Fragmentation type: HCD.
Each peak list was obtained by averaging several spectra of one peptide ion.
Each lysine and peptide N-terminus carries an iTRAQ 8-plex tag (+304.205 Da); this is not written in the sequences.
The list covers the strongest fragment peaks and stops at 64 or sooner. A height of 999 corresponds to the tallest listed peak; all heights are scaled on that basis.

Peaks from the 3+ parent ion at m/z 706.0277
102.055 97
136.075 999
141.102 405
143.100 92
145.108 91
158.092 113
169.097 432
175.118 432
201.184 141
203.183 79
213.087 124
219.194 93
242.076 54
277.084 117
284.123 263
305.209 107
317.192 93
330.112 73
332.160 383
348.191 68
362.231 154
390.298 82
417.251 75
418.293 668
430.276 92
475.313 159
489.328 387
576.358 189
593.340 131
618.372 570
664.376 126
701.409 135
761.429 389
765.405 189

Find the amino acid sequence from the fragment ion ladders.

The uncharged mass of the precursor at m/z 706.0277 (3+) is 2115.061 Da.

From a start of water plus a proton (19.018), the y ions read from the C-terminal end:
y1 175.118: +156.100 = R
y3 317.192: +142.074 = perhaps A + A
y4 430.276: +113.084 = L/I
y5 593.340: +163.064 = Y
y6 664.376: +71.036 = A
y7 761.429: +97.053 = P
From the final y ion to the whole peptide (MH+): 1354.64 = a stretch that the mass alone does not identify

Here is the b series, read from the N-terminus and starting from a proton (1.007):
b1 418.293: +417.286 = L/I with the terminal +304.21
b2 489.328: +71.035 = A
b3 618.372: +129.044 = E
b4 765.405: +147.033 = M(+15.99)

From b 765.405, y 761.429 and the neutral mass: 590.24 = a stretch that the mass alone does not identify

Partial sequence: LAEM(ox){590.24}PAYL{142.074}R. Leu and Ile weigh the same, so both are written L.

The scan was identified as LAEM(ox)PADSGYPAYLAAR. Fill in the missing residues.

PADSGY weighs 590.234, for the gap of 590.24.
AA weighs 142.074, for the gap of 142.074.
Calculated mass 2115.061 Da; observed 2115.061 Da.

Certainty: 99%
Peak identities: 136.08 Imm-Y, 418.29 b1, 618.37 b3, 169.10 internal-PA, 175.12 y1, 141.10 internal-PA-CO, 761.43 y7, 489.33 b2, 332.16 internal-YPA, 284.12 internal-PAD, 765.41 b4, 701.41 b4-CH4SO, 593.34 y5, 664.38 y6, 277.08 internal-EM(ox), 158.09 y1-NH3, 305.21 whole tag, 102.06 Imm-E, 317.19 y3, 430.28 y4, 390.30 a1, 348.19 internal-AYL